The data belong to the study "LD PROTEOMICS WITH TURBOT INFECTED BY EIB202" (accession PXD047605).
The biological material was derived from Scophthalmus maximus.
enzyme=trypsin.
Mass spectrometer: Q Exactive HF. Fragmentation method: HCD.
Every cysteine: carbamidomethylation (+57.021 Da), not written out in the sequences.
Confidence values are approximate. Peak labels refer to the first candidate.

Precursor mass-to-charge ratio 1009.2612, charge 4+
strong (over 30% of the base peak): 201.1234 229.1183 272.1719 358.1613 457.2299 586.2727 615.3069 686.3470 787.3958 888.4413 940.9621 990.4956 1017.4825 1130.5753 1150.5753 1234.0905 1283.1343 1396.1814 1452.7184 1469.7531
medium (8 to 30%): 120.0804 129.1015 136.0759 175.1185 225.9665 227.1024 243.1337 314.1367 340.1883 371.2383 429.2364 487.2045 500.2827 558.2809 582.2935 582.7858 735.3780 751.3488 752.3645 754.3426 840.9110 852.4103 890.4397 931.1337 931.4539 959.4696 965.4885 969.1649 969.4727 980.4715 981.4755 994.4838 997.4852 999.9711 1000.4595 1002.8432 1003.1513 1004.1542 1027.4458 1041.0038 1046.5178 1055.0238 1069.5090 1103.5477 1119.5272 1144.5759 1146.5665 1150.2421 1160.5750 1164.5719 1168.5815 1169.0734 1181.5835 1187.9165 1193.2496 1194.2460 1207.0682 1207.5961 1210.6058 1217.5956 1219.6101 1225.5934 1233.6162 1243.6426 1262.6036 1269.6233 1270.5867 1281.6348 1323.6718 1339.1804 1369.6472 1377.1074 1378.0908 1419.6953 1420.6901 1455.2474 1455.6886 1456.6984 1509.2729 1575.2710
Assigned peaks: 888.4413 -> y8; 358.1613 -> b3; 229.1183 -> b2; 1017.4825 -> y9; 1469.7531 -> y13; 686.3470 -> y6; 990.4956 -> y18-NH3++; 1283.1343 -> b24++; 1396.1814 -> b26++; 787.3958 -> y7; 201.1234 -> a2; 272.1719 -> y2; 1150.5753 -> y32+++ 13C; 615.3069 -> y5; 586.2727 -> b5; 1130.5753 -> y10; 1452.7184 -> b27++; 940.9621 -> y17-NH3++; 457.2299 -> b4; 227.1024 -> internal EP; 1160.5750 -> b22-NH3++; 1169.0734 -> b22++; 487.2045 -> internal EEVE; 735.3780 -> y13++; 1419.6953 -> y26++; 1233.6162 -> b23++; 500.2827 -> y4; 371.2383 -> y3; 340.1883 -> internal PEI; 1243.6426 -> y11; 1150.2421 -> y32+++; 175.1185 -> y1; 429.2364 -> a4; 1000.4595 -> y9-NH3; 243.1337 -> internal EI; 314.1367 -> internal PES; 1509.2729 -> b28++; 558.2809 -> a5; 931.1337 -> b26+++; 840.9110 -> y15-NH3++; 994.4838 -> b9-H2O; 1193.2496 -> y33+++
Interpretation: VEEVEPESIIAPSHNTAPHVEAEVPEILETTADEVPR (90%)
PTMs: none | Chemical formula: C175H277N45O64 | Monoisotopic mass: 4032.9804 Da | Share of listed intensity explained: 64% | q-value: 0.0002 | Order not shown by the fragments: V1-E2, P6-A11, P12-A22, P25-E26